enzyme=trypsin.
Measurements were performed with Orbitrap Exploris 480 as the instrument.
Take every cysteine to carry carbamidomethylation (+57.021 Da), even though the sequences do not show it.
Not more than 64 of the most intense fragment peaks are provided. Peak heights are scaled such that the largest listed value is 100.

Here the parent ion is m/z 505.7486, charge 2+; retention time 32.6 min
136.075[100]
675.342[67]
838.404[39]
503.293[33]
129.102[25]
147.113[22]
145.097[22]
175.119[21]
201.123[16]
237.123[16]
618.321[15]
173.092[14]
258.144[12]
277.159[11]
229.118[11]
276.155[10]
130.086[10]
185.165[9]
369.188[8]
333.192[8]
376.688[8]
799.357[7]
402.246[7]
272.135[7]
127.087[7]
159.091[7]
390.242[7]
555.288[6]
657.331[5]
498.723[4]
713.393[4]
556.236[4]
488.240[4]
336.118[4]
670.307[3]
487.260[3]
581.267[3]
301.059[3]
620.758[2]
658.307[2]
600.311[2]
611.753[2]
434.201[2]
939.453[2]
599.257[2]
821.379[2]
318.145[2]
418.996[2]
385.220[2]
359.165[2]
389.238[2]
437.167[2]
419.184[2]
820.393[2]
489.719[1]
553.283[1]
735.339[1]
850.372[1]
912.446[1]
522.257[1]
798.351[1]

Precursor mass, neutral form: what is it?
The m/z less the proton mass (1.00728), all multiplied by 2, is 1009.483 Da.

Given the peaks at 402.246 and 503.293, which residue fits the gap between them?
Measured gap 101.047 versus residue mass 101.048: a match to threonine (T).

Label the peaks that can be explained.
m/z 175.119: y1 +R
m/z 402.246: y3 +IN
m/z 503.293: y4 +T
m/z 618.321: y5 +D
m/z 675.342: y6 +G
m/z 838.404: y7 +Y
m/z 939.453: y8 +T
m/z 173.092: b2 +AT
m/z 272.135: y2-17
m/z 385.220: y3-17
m/z 600.311: y5-18
m/z 657.331: y6-18
m/z 820.393: y7-18
m/z 821.379: y7-17
m/z 318.145: b3-18
m/z 145.097: a2
m/z 336.118: YGD internal
m/z 437.167: TYGD internal
m/z 136.075: Imm-Y

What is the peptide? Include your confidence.
ATYGDTINR
How sure: 0.99

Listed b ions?
b2.